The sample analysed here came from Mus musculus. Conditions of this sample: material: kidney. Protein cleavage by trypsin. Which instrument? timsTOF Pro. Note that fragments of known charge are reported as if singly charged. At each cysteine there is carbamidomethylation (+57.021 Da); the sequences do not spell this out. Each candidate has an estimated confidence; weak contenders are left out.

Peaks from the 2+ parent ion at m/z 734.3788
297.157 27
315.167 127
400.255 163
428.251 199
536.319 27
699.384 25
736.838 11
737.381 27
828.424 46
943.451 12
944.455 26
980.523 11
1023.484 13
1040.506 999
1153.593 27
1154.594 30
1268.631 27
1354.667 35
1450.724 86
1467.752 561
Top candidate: ISNIPDEYFK(+86.04)R (0.90)
Molecular formula: C67H102N16O21
Calculated mass: 1466.7405 Da
Observed mass: 1466.743 Da
Ion assignments:
536.319: y3
699.384: y4
828.424: y5
943.451: y6
1040.506: y7
1153.593: y8
1354.667: y10
315.167: b3
428.251: b4
1023.484: y7-NH3
297.157: b3-H2O
400.255: a4
1467.752: precursor
1154.594: y8 isotope